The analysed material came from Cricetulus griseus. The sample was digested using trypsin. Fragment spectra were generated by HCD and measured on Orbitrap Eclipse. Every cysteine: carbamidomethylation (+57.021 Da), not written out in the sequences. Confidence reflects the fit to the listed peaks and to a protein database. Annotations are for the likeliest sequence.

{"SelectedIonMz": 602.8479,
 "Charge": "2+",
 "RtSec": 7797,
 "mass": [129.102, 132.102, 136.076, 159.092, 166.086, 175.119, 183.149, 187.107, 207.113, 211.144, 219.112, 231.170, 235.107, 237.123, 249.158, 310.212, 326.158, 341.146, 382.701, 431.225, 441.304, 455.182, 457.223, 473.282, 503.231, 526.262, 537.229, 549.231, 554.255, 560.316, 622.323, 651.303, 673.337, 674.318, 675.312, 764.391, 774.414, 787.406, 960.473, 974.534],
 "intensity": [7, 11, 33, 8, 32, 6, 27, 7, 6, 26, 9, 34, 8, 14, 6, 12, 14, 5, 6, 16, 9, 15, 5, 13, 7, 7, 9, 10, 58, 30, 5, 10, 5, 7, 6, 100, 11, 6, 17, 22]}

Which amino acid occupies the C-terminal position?
L/I = leucine or isoleucine.

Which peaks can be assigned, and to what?
- 132.102: y1
- 183.149: internal-PI-CO
- 211.144: internal-PI
- 231.170: y2
- 310.212: internal-VPI
- 341.146: internal-PDQ
- 441.304: y4
- 455.182: b4
- 526.262: a5
- 537.229: b5-NH3
- 554.255: b5
- 651.303: b6
- 764.391: b7
- 974.534: b9

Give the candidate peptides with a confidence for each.
NPDQVPIPIVL [high, 98%]

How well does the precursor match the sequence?
The m/z should be 602.8504 in theory, so the error is -4.2 ppm.

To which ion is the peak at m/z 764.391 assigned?
The annotation at m/z 764.391 is b7, which stands for the first 7 residues (NPDQVPI), charge 1+.